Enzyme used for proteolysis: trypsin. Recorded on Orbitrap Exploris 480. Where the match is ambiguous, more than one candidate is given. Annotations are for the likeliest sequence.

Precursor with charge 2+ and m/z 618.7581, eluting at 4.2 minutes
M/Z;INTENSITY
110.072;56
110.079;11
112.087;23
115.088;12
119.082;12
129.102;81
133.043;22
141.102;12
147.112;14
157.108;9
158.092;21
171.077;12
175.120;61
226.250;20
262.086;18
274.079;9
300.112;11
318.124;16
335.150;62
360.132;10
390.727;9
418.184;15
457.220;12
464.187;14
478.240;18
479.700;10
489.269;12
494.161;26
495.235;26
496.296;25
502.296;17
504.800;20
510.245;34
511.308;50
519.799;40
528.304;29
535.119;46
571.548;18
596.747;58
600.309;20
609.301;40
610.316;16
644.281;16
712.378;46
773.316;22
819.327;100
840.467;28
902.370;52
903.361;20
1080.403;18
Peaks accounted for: 112.087 R-NH3 immonium, 133.043 C(cam) immonium, 157.108 y_1-H2O, 158.092 y_1-NH3, 175.120 y_1, 262.086 b_2, 318.124 y_2-NH3, 335.150 y_2, 418.184 b_3, 464.187 y_3, 479.700 y_7-NH3 2+, 644.281 b_5, 773.316 b_6, 819.327 y_6, 902.370 b_7
Proposed peptides:
1. TC[Carbamidomethyl]RPEEEC[Carbamidomethyl]R (confident)
Molecular formula: C46H77N17O19S2 | Share of listed intensity explained: 34% | Bonds covered: 6 of 8 | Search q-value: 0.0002 | Residues whose order the peaks leave open: T1-C2, P4-E5